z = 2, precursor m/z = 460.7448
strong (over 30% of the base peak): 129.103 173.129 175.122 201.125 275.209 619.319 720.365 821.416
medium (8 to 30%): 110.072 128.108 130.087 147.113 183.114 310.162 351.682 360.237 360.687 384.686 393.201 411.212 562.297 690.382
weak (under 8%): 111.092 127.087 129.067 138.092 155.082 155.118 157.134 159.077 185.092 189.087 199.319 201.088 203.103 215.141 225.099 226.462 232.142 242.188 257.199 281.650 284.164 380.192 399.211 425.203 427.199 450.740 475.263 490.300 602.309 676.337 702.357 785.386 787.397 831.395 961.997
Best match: VTTGSDGKR - almost certain, 99%
Modified residues: none; Elemental formula: C36H65N13O15; Monoisotopic mass: 919.4723 Da; Matched intensity: 57%; Bonds covered: 7 of 8; Neutral mass: 919.475 Da; Residues whose order the peaks leave open: G7-K8
Matched peaks: 175.122 -> y1+ +R, 360.237 -> y3+ +GK, 475.263 -> y4+ +D, 562.297 -> y5+ +S, 281.650 -> y5++, 619.319 -> y6+ +G, 310.162 -> y6++, 720.365 -> y7+ +T, 360.687 -> y7++, 821.416 -> y8+ +T, 411.212 -> y8++, 201.125 -> b2+ +VT, 702.357 -> y7-H2O+, 351.682 -> y7-H2O++, 183.114 -> b2-H2O+, 284.164 -> b3-H2O+, 173.129 -> a2+, 159.077 -> int(TG), 185.092 -> int(TT-H2O), 203.103 -> int(TT)

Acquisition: The enzyme used for digestion was trypsin. Tandem mass spectra were obtained by HCD.